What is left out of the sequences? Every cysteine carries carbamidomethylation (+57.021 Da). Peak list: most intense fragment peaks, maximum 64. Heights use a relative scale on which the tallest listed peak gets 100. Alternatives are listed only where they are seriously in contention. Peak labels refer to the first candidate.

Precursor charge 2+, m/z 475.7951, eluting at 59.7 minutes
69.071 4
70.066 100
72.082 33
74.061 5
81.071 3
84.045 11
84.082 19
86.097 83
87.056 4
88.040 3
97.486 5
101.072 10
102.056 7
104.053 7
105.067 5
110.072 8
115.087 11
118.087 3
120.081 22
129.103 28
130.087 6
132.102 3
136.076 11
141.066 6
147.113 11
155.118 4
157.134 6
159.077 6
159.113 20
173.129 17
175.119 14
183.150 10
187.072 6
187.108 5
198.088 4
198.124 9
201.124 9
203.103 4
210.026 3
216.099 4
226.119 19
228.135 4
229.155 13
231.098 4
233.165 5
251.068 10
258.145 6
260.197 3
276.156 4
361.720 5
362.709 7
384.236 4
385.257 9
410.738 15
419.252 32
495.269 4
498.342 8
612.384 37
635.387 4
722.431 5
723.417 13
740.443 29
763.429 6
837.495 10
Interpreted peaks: y_1 132.102 | y_2 229.155 | y_3 385.257 | y_4 498.342 | y_5 612.384 | y_6 740.443 | y_7 837.495 | y_7(2+) 419.252 | b_6 722.431 | b_6(2+) 361.720 | y_6-17 723.417 | y_7-17(2+) 410.738 | a_2 183.150 | internal-PQ-28 198.124 | internal-PQ 226.119 | internal-NI 228.135 | internal-NIR 384.236 | immonium P 70.066 | immonium Q-17 84.045 | immonium L/I 86.097 | immonium N 87.056 | immonium Q 101.072
Sequence: LPQNIRPI (99%)
Formula: C43H75N13O11
Calculated monoisotopic mass: 949.5709 Da
Mass error: +5.0 ppm
Explained intensity: 55%
Bond coverage: 7 of 7
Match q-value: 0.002
Measured neutral mass: 949.576 Da
Specificity: one end was not made by the enzyme

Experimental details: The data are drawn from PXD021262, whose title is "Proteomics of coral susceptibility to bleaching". Experimental condition: organism: Montipora capitata; material: coral tissue and skeletal matrix. Digestion was done with trypsin. Acquisition details: instrument Q Exactive, fragmentation HCD.